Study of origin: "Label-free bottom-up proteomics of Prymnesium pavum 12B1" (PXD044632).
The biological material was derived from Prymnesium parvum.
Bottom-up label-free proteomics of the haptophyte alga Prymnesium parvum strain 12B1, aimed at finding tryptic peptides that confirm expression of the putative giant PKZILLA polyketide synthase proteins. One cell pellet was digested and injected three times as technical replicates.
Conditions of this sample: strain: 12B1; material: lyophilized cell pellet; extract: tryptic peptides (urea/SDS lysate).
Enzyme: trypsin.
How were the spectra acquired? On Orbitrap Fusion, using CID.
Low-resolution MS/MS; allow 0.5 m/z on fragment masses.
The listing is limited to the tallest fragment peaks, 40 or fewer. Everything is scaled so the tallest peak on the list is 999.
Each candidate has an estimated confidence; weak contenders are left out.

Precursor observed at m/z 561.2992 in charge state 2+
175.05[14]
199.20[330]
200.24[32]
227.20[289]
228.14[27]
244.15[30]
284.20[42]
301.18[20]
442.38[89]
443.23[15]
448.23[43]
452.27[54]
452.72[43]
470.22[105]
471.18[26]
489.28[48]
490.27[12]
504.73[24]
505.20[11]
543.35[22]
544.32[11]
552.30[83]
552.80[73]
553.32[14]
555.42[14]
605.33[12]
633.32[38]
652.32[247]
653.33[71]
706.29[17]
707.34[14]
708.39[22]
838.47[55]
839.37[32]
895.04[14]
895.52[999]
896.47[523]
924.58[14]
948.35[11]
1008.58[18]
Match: LIGWYSTGPK (firm)
Modifications: none
Formula: C54H80N12O14
Calculated monoisotopic mass: 1120.5917 Da
Precursor mass error: -7.0 ppm
Matched intensity: 87%
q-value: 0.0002
Protein: MPN domain-containing protein (AB1Y20_014962, A0AB34JZB1)
Neutral mass: 1120.584 Da
Residues the ladder does not order: S6-T7, P9-K10
Annotated peaks: 895.52 [y8] | 896.47 [y8 13C] | 199.20 [a2] | 227.20 [b2] | 652.32 [y6] | 470.22 [b4] | 442.38 [a4] | 552.30 [precursor-H2O 2+] | 653.33 [y6 13C] | 838.47 [y7] | 452.27 [b4-H2O] | 489.28 [y5] | 448.23 [y8 2+] | 633.32 [b5] | 839.37 [y7 13C] | 244.15 [y2] | 504.73 [y9 2+] | 301.18 [y3] | 490.27 [y5 13C]